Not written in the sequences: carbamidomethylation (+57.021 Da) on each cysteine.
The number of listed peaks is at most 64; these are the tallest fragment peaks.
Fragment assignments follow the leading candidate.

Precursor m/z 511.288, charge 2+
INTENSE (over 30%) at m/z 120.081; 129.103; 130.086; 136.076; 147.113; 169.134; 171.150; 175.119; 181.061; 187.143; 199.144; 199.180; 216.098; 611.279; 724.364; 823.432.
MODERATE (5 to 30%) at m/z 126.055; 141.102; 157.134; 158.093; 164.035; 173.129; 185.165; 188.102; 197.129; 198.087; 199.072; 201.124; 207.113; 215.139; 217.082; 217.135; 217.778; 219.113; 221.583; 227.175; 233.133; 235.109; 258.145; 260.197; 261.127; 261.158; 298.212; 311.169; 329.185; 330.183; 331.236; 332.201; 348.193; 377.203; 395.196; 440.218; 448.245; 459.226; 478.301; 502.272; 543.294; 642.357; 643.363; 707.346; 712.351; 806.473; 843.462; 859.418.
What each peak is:
- 175.119: y1 +R
- 611.279: y5
- 724.364: y6 +I
- 823.432: y7 +V
- 199.144: b2 +VV
- 298.212: b3 +V
- 158.093: y1-NH3
- 171.150: a2
- 136.076: imm. Y
Call: VVVIGYTDR
Chance of being right: 0.65
Lower-ranked matches: anything else, probability 0.35
Measured neutral mass: 1020.561 Da

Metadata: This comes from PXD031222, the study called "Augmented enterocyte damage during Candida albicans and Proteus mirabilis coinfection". Organisms in this study: Candida albicans and Proteus mirabilis HI4320. Sample details: strain: HI4320; medium: KBM cell culture medium; treatment: none (unconditioned medium); time: 5 h. Enzyme used for proteolysis: trypsin. Mass spectrometer used: Q Exactive HF.